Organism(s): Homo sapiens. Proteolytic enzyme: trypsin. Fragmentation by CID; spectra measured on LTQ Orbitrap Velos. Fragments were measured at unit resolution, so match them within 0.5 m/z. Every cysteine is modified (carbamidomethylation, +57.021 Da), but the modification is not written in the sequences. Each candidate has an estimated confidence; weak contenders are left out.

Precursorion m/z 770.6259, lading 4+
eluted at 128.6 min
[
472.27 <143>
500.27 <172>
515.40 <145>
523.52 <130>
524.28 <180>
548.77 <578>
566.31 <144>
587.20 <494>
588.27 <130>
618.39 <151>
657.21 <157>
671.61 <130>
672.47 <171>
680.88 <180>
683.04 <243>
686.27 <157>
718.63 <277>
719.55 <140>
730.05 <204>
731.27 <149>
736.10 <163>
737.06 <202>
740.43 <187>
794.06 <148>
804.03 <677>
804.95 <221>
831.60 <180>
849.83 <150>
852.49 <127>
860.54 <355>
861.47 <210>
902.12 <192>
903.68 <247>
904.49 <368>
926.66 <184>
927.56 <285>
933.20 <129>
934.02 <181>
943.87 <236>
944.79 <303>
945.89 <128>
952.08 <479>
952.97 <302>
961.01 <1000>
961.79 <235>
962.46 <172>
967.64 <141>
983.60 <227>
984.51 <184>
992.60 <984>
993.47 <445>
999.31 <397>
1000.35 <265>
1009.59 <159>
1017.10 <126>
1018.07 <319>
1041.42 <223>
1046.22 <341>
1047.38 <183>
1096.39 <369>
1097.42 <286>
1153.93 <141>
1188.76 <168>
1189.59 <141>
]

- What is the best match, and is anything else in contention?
  - ANDHQGFYLLNSIIEHMPPESVDQYR[+6.0201] 0.99

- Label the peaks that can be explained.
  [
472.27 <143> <y3>
500.27 <172> <y8++>
515.40 <145> <n/a>
523.52 <130> <n/a>
524.28 <180> <n/a>
548.77 <578> <y9++>
566.31 <144> <n/a>
587.20 <494> <y4>
588.27 <130> <y4 isotope>
618.39 <151> <n/a>
657.21 <157> <n/a>
671.61 <130> <n/a>
672.47 <171> <n/a>
680.88 <180> <b12++>
683.04 <243> <n/a>
686.27 <157> <y5>
718.63 <277> <n/a>
719.55 <140> <n/a>
730.05 <204> <n/a>
731.27 <149> <n/a>
736.10 <163> <n/a>
737.06 <202> <n/a>
740.43 <187> <n/a>
794.06 <148> <b14++>
804.03 <677> <y13++>
804.95 <221> <n/a>
831.60 <180> <n/a>
849.83 <150> <n/a>
852.49 <127> <n/a>
860.54 <355> <y14++>
861.47 <210> <n/a>
902.12 <192> <y7>
903.68 <247> <n/a>
904.49 <368> <n/a>
926.66 <184> <n/a>
927.56 <285> <n/a>
933.20 <129> <b8>
934.02 <181> <n/a>
943.87 <236> <n/a>
944.79 <303> <n/a>
945.89 <128> <n/a>
952.08 <479> <n/a>
952.97 <302> <n/a>
961.01 <1000> <y16++>
961.79 <235> <n/a>
962.46 <172> <n/a>
967.64 <141> <n/a>
983.60 <227> <n/a>
984.51 <184> <n/a>
992.60 <984> <b17++>
993.47 <445> <n/a>
999.31 <397> <y8>
1000.35 <265> <y8 isotope>
1009.59 <159> <n/a>
1017.10 <126> <n/a>
1018.07 <319> <n/a>
1041.42 <223> <n/a>
1046.22 <341> <b9>
1047.38 <183> <b9 isotope>
1096.39 <369> <y9>
1097.42 <286> <y9 isotope>
1153.93 <141> <b20++>
1188.76 <168> <n/a>
1189.59 <141> <n/a>
]

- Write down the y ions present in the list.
  y3, y4, y5, y7, y8, y9, y13, y14 and y16.

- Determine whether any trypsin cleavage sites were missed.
  Missed cleavages: none.

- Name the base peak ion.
  m/z 961.01 represents y16++, namely the last 16 residues (NSIIEHMPPESVDQYR), charge 2+.